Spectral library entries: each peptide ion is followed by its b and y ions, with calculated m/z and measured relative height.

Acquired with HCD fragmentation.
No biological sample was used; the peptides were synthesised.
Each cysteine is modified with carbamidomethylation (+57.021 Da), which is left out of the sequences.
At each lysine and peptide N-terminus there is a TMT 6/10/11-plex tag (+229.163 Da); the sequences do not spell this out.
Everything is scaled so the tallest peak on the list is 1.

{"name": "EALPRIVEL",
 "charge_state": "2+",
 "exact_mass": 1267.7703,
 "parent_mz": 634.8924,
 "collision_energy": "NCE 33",
 "mass_to_charge": [569.3451, 543.3340, 398.7476, 359.2128, 910.5720, 430.2499, 504.8238, 726.4509, 455.2896, 360.2129, 839.5349, 261.1445, 455.7896, 132.1019],
 "height": [1.000, 0.730, 0.500, 0.450, 0.310, 0.270, 0.260, 0.260, 0.140, 0.130, 0.120, 0.100, 0.070, 0.040],
 "ann": ["b8++", "b3", "b5++", "b1", "y8", "b2", "b7++", "y6", "b6++", "y3", "y7", "y2", "y8++", "y1"]}

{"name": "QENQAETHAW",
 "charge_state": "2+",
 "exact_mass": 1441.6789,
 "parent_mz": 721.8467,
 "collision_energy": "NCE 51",
 "mass_to_charge": [729.3729, 601.3143, 358.2288, 487.2714, 800.4100, 929.4526, 205.0972, 584.2832, 276.1343, 413.1932, 1030.5002],
 "height": [1.000, 0.960, 0.850, 0.830, 0.430, 0.210, 0.110, 0.080, 0.030, 0.020, 0.020],
 "ann": ["b4", "b3", "b1", "b2", "b5", "b6", "y1", "b8++", "y2", "y3", "b7"]}

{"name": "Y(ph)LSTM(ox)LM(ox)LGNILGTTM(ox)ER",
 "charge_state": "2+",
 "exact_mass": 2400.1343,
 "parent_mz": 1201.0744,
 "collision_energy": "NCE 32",
 "mass_to_charge": [473.1999, 586.2839, 710.3138, 175.1190, 823.3978, 1107.5463, 1034.4832, 673.3160, 1220.6304, 774.3636, 304.1616, 921.3990, 1181.5186, 451.1969, 936.4819, 552.2446, 1050.5248, 653.2923, 1294.6025, 1480.7498, 1578.7510, 1691.8351],
 "height": [1.000, 0.790, 0.770, 0.740, 0.530, 0.500, 0.390, 0.350, 0.340, 0.320, 0.250, 0.250, 0.250, 0.200, 0.200, 0.190, 0.190, 0.160, 0.150, 0.130, 0.130, 0.120],
 "ann": ["b1", "b2", "y6", "y1", "y7", "y10", "b6", "b3", "y11", "b4", "y2", "b5", "b7", "y3", "y8", "y4", "y9", "y5", "b8", "y13", "b11", "b12"]}

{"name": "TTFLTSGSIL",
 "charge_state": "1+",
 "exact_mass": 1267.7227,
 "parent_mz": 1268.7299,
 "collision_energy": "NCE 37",
 "mass_to_charge": [579.3340, 692.4180, 432.2656, 793.4657, 331.2179, 1024.5513, 937.5192, 880.4977, 1137.6353],
 "height": [1.000, 0.690, 0.570, 0.390, 0.330, 0.310, 0.250, 0.150, 0.030],
 "ann": ["b3", "b4", "b2", "b5", "b1", "b8", "b7", "b6", "b9"]}

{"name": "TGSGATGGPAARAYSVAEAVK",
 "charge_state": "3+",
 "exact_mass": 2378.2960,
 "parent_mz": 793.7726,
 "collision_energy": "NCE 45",
 "mass_to_charge": [376.2757, 818.4205, 546.3813, 603.3300, 331.2179, 475.3441, 532.2928, 761.3991, 704.3776, 475.2714, 986.5104, 746.4610, 917.4683, 675.4238, 388.2393, 932.5614, 1057.5476, 817.4284, 767.8942, 845.5294, 607.3279, 852.9470, 1095.6248, 1166.6619, 952.9868, 915.4733, 1002.5211],
 "height": [1.000, 0.910, 0.320, 0.300, 0.290, 0.280, 0.270, 0.260, 0.230, 0.200, 0.200, 0.190, 0.190, 0.180, 0.170, 0.140, 0.130, 0.110, 0.090, 0.090, 0.070, 0.070, 0.070, 0.070, 0.050, 0.040, 0.040],
 "ann": ["y1", "b8", "y3", "b5", "b1", "y2", "b4", "b7", "b6", "b3", "b10", "y5", "b18++", "y4", "b2", "y7", "b11", "b16++", "b15++", "y6", "b12++", "b17++", "y8", "y9", "b19++", "b9", "b20++"]}

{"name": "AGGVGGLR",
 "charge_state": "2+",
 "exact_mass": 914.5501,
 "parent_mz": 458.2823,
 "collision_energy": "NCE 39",
 "mass_to_charge": [628.3616, 175.1190, 415.2502, 571.3401, 615.3573, 514.3187, 741.4457, 301.2073, 358.2288, 402.2459, 288.2030, 558.3358],
 "height": [1.000, 0.940, 0.330, 0.270, 0.270, 0.240, 0.220, 0.160, 0.080, 0.080, 0.060, 0.050],
 "ann": ["b6", "y1", "b3", "b5", "y7", "b4", "b7", "b1", "b2", "y4", "y2", "y6"]}

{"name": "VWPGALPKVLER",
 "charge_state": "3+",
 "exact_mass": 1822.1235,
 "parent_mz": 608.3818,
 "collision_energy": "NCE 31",
 "mass_to_charge": [654.9137, 747.9533, 825.0132, 329.2386, 175.1190, 515.3179, 740.4293, 485.8160, 970.6247, 654.4156, 853.5134, 760.4919, 669.3922, 703.9498, 1308.8201, 542.3580, 606.3873, 577.8766, 304.1616, 873.5719, 437.2896],
 "height": [1.000, 0.780, 0.600, 0.490, 0.420, 0.330, 0.310, 0.230, 0.200, 0.160, 0.150, 0.120, 0.100, 0.100, 0.100, 0.070, 0.050, 0.030, 0.020, 0.020, 0.010],
 "ann": ["y10++", "y11++", "b11++", "b1", "y1", "b2", "b5", "y6++", "y6", "b8++", "b6", "b10++", "b4", "b9++", "y10", "y7++", "y9++", "y8++", "y2", "y5", "y5++"]}

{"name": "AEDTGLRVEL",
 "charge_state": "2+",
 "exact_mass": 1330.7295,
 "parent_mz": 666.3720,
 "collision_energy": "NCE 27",
 "mass_to_charge": [545.2769, 787.4672, 600.8247, 486.7692, 430.2499, 301.2073, 536.3034, 703.3460, 646.3245, 902.4942, 1031.5367, 816.4301, 261.1445, 686.4196, 132.1019, 360.2129, 516.3140],
 "height": [1.000, 0.590, 0.550, 0.230, 0.120, 0.100, 0.090, 0.080, 0.060, 0.050, 0.050, 0.040, 0.030, 0.030, 0.020, 0.020, 0.020],
 "ann": ["b3", "y7", "b9++", "b7++", "b2", "b1", "b8++", "b5", "b4", "y8", "y9", "b6", "y2", "y6", "y1", "y3", "y4"]}

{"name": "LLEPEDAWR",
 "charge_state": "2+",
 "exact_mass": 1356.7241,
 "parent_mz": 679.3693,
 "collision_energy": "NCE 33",
 "mass_to_charge": [432.2354, 585.3809, 343.2543, 175.1190, 773.3577, 926.5032, 456.3383, 1015.4843, 547.2623, 997.5403, 811.4763, 902.4003, 361.1983, 1183.6196, 682.4337, 676.3049],
 "height": [1.000, 0.630, 0.450, 0.430, 0.360, 0.360, 0.260, 0.170, 0.160, 0.140, 0.080, 0.070, 0.050, 0.040, 0.020, 0.010],
 "ann": ["y3", "b3", "b1", "y1", "y6", "b6", "b2", "y8", "y4", "b7", "b5", "y7", "y2", "b8", "b4", "y5"]}

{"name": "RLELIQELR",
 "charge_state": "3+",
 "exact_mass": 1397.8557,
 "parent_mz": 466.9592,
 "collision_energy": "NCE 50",
 "mass_to_charge": [175.1190, 314.7026, 288.2030, 193.6393, 371.2447, 628.3979, 545.3042, 386.2713, 741.4821, 417.2456, 427.7867, 658.3882, 250.1813, 491.8160, 499.3554, 771.4723, 854.5661, 900.5149, 273.1557, 1013.5990],
 "height": [1.000, 1.000, 0.580, 0.440, 0.220, 0.220, 0.130, 0.120, 0.120, 0.070, 0.070, 0.060, 0.050, 0.040, 0.040, 0.030, 0.030, 0.020, 0.010, 0.010],
 "ann": ["y1", "b3++", "y2", "b1++", "b4++", "b3", "y4", "b1", "b4", "y3", "b5++", "y5", "b2++", "b6++", "b2", "y6", "b5", "y7", "y4++", "y8"]}

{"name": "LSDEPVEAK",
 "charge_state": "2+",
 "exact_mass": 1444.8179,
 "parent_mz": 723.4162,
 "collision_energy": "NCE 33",
 "mass_to_charge": [545.3132, 772.4766, 674.3558, 447.3128, 901.5192, 343.2543, 376.2757, 576.3555, 1103.5781, 999.5196, 430.2863, 870.4770, 1016.5461, 1070.5568, 771.4086, 386.7419],
 "height": [1.000, 0.580, 0.490, 0.440, 0.380, 0.350, 0.290, 0.200, 0.190, 0.170, 0.140, 0.090, 0.070, 0.060, 0.050, 0.020],
 "ann": ["b3", "y5", "b4", "y2", "y6", "b1", "y1", "y3", "y8", "b7", "b2", "b6", "y7", "b8", "b5", "y5++"]}

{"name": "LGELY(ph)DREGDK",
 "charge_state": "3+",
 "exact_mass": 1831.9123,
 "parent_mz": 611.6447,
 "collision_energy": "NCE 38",
 "mass_to_charge": [417.2375, 376.2757, 548.3242, 729.3292, 529.3184, 642.4024, 745.8399, 677.3668, 343.2543, 652.8079, 578.7837, 1000.4590, 491.3027, 400.2757, 643.3050, 671.8157, 885.4321, 474.7510, 246.1550, 717.3292, 833.4678],
 "height": [1.000, 0.880, 0.630, 0.570, 0.480, 0.430, 0.430, 0.380, 0.320, 0.320, 0.290, 0.240, 0.140, 0.120, 0.100, 0.080, 0.080, 0.070, 0.030, 0.030, 0.030],
 "ann": ["y5++", "y1", "y3", "b10++", "b3", "b4", "y10++", "y4", "b1", "y8++", "b7++", "b6", "y2", "b2", "b8++", "b9++", "b5", "y6++", "y2++", "y9++", "y5"]}

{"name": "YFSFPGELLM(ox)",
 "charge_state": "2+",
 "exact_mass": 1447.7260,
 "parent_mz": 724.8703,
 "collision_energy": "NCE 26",
 "mass_to_charge": [1057.5192, 1170.6033, 774.4024, 166.0532, 1283.6874, 279.1373, 675.3382, 928.4766, 627.3340, 392.2214, 540.3019, 1056.5071, 393.2336, 521.2640],
 "height": [1.000, 0.930, 0.750, 0.550, 0.470, 0.430, 0.220, 0.110, 0.090, 0.080, 0.040, 0.040, 0.030, 0.030],
 "ann": ["b7", "b8", "b4", "y1", "b9", "y2", "y6", "b6", "b3", "y3", "b2", "y9", "b1", "y4"]}